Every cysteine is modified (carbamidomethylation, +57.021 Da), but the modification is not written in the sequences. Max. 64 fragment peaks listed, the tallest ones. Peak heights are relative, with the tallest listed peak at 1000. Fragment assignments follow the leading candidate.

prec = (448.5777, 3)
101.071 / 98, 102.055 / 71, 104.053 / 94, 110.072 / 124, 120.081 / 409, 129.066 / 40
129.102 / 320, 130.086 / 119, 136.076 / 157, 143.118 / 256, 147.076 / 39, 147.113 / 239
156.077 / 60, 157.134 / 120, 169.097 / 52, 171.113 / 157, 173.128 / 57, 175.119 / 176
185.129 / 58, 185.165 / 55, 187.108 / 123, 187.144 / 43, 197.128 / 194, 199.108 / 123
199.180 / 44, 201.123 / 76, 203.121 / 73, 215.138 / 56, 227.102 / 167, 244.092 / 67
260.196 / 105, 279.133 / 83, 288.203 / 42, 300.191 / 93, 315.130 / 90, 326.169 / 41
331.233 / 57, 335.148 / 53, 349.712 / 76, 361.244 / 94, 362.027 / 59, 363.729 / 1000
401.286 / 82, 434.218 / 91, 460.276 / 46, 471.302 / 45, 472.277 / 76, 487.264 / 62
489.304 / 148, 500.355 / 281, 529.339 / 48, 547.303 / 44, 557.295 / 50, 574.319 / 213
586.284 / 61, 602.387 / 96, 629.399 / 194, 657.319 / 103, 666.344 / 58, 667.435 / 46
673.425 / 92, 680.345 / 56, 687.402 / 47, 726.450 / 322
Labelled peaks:
147.113 → y1
260.196 → y2
331.233 → y3
460.276 → y4
574.319 → y5
687.402 → y6
586.284 → b5
657.319 → b6
129.102 → y1-H2O
130.086 → y1-NH3
557.295 → y5-NH3
434.218 → b8-NH3^2
102.055 → E immonium
Peptide call: NKEVDALNEALK, probability 90%
PTMs: none
Theoretical neutral mass: 1342.7092 Da
Precursor mass error: +1.5 ppm
Backbone bonds with an ion: 7 of 11
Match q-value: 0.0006
From protein: Coiled-coil protein (GL50803_00113677, A0A644F1V6)
Organism: Giardia intestinalis
Stretches of unproven order: N1-D5

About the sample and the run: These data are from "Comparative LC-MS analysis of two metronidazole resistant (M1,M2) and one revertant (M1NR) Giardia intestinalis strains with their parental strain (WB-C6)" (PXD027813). Species of origin: Giardia lamblia ATCC 50803. Recorded for this sample: material: trophozoite cells; medium: TYI-S-33; strain: WB-C6; genotype: parental, metronidazole sensitive. Digestion: trypsin. Measured on Q Exactive Plus (HCD).